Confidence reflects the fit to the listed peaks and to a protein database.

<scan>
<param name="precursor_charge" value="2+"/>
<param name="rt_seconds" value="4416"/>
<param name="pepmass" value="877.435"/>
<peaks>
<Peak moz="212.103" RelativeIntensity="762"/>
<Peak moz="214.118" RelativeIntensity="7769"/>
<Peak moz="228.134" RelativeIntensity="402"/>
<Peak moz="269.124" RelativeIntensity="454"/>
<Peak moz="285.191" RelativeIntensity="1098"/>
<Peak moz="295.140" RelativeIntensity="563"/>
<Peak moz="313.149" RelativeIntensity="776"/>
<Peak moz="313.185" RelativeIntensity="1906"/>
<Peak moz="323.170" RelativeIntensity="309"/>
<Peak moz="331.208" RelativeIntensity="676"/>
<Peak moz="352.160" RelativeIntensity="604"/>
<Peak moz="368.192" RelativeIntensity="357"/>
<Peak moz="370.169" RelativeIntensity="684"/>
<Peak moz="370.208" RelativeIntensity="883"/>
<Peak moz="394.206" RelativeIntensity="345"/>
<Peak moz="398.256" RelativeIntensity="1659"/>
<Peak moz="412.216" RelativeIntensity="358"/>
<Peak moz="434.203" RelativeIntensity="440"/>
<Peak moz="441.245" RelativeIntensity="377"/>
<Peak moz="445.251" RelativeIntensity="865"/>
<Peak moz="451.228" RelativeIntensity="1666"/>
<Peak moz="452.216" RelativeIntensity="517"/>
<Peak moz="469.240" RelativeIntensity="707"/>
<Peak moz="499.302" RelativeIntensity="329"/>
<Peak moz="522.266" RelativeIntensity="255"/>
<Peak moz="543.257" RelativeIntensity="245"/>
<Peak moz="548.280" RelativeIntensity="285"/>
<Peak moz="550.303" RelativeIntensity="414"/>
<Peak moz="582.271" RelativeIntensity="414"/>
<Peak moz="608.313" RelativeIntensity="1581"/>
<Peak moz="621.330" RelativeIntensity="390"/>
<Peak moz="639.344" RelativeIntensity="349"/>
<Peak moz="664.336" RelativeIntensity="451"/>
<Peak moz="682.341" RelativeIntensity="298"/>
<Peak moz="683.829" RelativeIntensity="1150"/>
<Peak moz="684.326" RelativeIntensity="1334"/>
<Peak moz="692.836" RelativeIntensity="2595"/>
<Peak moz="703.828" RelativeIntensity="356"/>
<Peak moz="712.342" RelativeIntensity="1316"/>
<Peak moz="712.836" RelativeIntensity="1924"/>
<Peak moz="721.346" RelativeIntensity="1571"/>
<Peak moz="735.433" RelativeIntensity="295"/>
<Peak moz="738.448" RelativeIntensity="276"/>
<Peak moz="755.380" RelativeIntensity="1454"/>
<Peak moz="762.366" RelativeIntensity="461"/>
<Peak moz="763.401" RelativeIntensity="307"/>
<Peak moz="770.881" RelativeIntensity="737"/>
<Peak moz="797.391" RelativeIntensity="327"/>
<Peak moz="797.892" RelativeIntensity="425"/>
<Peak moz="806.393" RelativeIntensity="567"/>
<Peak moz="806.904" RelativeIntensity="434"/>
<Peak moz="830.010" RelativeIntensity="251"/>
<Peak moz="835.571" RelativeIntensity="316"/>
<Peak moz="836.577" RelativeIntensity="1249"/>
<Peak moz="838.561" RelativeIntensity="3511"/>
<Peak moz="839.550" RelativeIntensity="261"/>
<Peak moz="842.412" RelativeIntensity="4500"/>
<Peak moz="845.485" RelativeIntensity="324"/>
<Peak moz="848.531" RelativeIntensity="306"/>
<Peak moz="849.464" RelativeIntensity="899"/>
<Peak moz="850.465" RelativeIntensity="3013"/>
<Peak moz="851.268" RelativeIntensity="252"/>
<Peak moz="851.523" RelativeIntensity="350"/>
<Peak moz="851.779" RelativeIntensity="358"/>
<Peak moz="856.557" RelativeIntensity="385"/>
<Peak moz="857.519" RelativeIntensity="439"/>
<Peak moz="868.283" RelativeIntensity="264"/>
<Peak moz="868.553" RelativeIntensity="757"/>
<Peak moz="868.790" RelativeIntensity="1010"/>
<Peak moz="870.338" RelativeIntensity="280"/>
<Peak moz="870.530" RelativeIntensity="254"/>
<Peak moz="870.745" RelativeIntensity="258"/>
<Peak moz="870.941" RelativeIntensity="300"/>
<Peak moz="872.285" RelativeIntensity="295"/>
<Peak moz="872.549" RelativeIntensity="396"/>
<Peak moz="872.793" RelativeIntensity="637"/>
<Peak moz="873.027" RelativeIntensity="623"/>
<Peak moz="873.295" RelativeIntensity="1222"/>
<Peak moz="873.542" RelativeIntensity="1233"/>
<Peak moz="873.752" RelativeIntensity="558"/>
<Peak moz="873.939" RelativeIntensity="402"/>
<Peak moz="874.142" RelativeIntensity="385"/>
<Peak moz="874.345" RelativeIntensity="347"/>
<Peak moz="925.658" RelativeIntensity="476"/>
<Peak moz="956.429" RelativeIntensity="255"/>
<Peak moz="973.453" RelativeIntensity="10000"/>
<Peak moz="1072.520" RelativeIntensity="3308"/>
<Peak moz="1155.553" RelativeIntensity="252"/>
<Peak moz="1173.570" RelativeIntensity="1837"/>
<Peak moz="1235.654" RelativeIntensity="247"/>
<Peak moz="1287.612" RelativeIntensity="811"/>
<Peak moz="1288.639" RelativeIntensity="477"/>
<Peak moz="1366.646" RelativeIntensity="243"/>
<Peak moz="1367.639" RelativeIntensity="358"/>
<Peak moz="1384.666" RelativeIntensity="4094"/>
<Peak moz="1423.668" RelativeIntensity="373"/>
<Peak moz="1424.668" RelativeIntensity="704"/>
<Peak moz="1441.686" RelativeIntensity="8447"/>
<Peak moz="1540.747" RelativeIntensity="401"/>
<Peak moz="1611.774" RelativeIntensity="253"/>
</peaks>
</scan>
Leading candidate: [Carbamyl]-VAVGPNTVMSFYNGVR, 0.99
Organism: Homo sapiens
Peak assignments: 212.103 [int. PN]; 214.118 [b2]; 228.134 [int. AVG]; 269.124 [int. GPN]; 285.191 [a3]; 295.140 [int. PNT-H2O]; 313.149 [int. PNT]; 313.185 [b3]; 331.208 [y3]; 368.192 [int. VGPN]; 370.169 [int. GPNT]; 370.208 [b4]; 412.216 [int. PNTV]; 434.203 [int. YNGV]; 445.251 [y4]; 543.257 [int. PNTVM]; 608.313 [y5]; 664.336 [b7-H2O]; 683.829 [y12-H2O^2]; 684.326 [y12-NH3^2]; 692.836 [y12^2]; 712.342 [y13-H2O^2]; 712.836 [y13-NH3^2]; 721.346 [y13^2]; 755.380 [y6]; 762.366 [y14-NH3^2]; 763.401 [b8-H2O]; 770.881 [y14^2]; 797.391 [y15-H2O^2]; 797.892 [y15-NH3^2]; 806.393 [y15^2]; 842.412 [y7]; 956.429 [y8-NH3]; 973.453 [y8]; 1072.520 [y9]; 1155.553 [y10-H2O]; 1173.570 [y10]; 1287.612 [y11]; 1366.646 [y12-H2O]; 1367.639 [y12-NH3]; 1384.666 [y12]; 1423.668 [b13]; 1424.668 [y13-NH3]; 1441.686 [y13]; 1540.747 [y14]

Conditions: Biological source: Homo sapiens. Conditions of this sample: strain: BT-474; material: cultured breast cancer cells; extract: full proteome, hydrophilic strong anion exchange fractionation; fraction: 2. Enzyme: trypsin. Peptides were fragmented with HCD.